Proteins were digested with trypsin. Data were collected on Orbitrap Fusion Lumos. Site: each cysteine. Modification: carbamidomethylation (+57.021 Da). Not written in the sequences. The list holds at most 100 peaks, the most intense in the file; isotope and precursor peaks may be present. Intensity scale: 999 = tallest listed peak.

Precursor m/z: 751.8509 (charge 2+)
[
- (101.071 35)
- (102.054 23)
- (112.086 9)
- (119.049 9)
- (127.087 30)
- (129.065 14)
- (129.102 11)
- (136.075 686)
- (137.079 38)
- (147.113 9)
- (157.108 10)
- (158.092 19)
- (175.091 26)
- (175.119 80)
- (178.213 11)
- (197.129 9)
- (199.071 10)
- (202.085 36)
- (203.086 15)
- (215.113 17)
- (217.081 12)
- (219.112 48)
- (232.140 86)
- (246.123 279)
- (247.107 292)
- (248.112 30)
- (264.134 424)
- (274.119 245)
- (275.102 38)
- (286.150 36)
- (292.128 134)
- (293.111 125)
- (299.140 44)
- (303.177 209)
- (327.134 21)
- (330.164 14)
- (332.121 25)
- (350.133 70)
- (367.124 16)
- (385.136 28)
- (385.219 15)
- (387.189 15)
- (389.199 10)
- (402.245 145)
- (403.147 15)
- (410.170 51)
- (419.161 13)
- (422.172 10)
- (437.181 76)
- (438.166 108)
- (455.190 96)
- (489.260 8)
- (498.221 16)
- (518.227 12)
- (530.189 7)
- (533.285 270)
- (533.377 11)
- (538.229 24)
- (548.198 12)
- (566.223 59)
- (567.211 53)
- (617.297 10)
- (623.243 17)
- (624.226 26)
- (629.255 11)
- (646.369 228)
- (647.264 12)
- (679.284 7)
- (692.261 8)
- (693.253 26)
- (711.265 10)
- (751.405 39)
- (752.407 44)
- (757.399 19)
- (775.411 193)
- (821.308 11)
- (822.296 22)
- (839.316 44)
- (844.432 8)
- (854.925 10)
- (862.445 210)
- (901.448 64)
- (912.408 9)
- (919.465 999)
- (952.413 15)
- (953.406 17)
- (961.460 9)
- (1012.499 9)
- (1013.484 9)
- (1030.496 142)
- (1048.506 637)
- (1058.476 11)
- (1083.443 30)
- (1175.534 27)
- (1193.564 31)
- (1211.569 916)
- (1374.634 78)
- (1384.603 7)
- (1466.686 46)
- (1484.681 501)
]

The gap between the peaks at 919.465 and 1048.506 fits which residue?
They sit 129.041 apart, and that matches glutamate (E) (residue mass 129.043).

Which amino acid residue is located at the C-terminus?
Arginine, written R.

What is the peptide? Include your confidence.
1. QYYEGSEIMVAGR 0.99

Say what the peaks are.
y1 175.12 | y2 232.14 | y3 303.18 | y4 402.25 | y5 533.29 | y6 646.37 | y7 775.41 | y8 862.45 | y9 919.47 | y10 1048.51 | y11 1211.57 | y12 1374.63 | b2 292.13 | b3 455.19 | y1-H2O 157.11 | y1-NH3 158.09 | y2-NH3 215.11 | y3-NH3 286.15 | y4-NH3 385.22 | y7-H2O 757.40 | y8-H2O 844.43 | y9-H2O 901.45 | y10-H2O 1030.50 | y11-H2O 1193.56 | b2-H2O 274.12 | b2-NH3 275.10 | b3-H2O 437.18 | b3-NH3 438.17 | b4-H2O 566.22 | b4-NH3 567.21 | b5-H2O 623.24 | b5-NH3 624.23 | b6-NH3 711.27 | b7-H2O 839.32 | b9-H2O 1083.44 | a1 101.07 | a2 264.13 | int(AG) 129.07 | int(SE-H2O) 199.07 | int(SE) 217.08 | int(YE) 293.11 | int(YY-CO) 299.14 | int(YY) 327.13 | int(SEI) 330.16 | int(YEG-H2O) 332.12 | int(YEG) 350.13 | int(GSEI) 387.19 | int(EGSE) 403.15 | Imm-E 102.05 | Imm-R-NH3 112.09 | Imm-Y 136.08 | Imm-Y isotope 137.08

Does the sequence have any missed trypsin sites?
Missed cleavages: none.